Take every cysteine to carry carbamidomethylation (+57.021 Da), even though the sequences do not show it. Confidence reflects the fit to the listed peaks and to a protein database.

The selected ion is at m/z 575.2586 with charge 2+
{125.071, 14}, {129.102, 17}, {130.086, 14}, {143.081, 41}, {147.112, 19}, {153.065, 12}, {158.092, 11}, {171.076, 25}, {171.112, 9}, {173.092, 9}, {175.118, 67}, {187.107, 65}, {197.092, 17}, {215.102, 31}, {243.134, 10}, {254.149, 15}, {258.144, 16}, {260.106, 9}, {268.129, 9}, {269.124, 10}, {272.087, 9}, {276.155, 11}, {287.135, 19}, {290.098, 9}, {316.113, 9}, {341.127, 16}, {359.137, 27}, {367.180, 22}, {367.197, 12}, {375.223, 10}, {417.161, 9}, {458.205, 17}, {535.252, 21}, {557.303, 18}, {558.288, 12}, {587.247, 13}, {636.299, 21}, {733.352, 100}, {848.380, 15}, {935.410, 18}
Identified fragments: 147.112 y1, 276.155 y2, 375.223 y3, 535.252 y4, 636.299 y5, 733.352 y6, 367.180 y6^2, 848.380 y7, 935.410 y8, 215.102 b2, 417.161 b4, 129.102 y1-18, 130.086 y1-17, 258.144 y2-18, 197.092 b2-18, 187.107 a2, 260.106 internal CV, 272.087 internal SSD-18, 290.098 internal SSD, 341.127 internal PTC-18, 359.137 internal PTC, 458.205 internal PTCV, 587.247 internal PTCVE
Assignment: (+26.02)-TSSDPTCVEK (high)
Monoisotopic mass: 1148.5020 Da
Intensity explained: 63%
Protein: Exportin-1 (XPO1, O14980)
Protein's organism: Homo sapiens
Order not shown by the fragments: T1-S2

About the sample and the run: The material is from Homo sapiens. Sample details: strain: OCI-AML5; material: cells. Cleaved with trypsin. Instrument used: Q Exactive HF. Fragmentation used: HCD.